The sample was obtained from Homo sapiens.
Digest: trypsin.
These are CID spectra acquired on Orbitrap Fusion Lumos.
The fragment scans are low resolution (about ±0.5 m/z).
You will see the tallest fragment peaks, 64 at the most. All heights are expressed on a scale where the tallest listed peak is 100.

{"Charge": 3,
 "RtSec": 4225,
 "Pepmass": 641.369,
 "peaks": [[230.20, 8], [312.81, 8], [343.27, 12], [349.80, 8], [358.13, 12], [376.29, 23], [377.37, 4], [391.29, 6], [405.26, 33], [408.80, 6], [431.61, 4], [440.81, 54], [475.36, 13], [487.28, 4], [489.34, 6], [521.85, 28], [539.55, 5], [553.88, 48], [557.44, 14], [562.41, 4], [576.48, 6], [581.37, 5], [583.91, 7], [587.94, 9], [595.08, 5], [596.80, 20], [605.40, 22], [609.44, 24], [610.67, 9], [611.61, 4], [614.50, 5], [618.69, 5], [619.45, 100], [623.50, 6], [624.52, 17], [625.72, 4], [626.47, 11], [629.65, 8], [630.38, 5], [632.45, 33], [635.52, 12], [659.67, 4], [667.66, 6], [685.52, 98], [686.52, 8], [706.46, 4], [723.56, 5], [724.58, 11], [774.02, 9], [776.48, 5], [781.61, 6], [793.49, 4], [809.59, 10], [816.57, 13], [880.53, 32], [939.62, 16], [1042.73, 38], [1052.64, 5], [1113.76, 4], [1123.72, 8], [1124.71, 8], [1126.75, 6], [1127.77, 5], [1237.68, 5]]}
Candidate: [+229.1629]-SVAHGQAPEMPLVK[+229.1629]
Probability: 0.99
Alternatives: none
Modifications: a TMT 6/10/11-plex tag on the N-terminus and a TMT 6/10/11-plex tag on K14
Calculated monoisotopic mass: 1921.0861 Da
Explained intensity: 66%
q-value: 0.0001
Protein's organism: Homo sapiens
Order not fixed by the main ion series: S1-A3, G5-Q6, P11-L12
Fragment matches:
376.29 y(1)
475.36 y(2)
685.52 y(4)
343.27 y(4)++
816.57 y(5)
408.80 y(5)++
1042.73 y(7)
521.85 y(7)++
1113.76 y(8)
557.44 y(8)++
487.28 b(3)
624.52 b(4)
312.81 b(4)++
809.59 b(6)
405.26 b(6)++
880.53 b(7)
440.81 b(7)++
489.34 b(8)++
553.88 b(9)++
1237.68 b(10)
619.45 b(10)++
724.58 b(12)++
774.02 b(13)++
635.52 p-H2O+++
377.37 y(1) 13C
625.72 b(4) 13C
686.52 y(4) 13C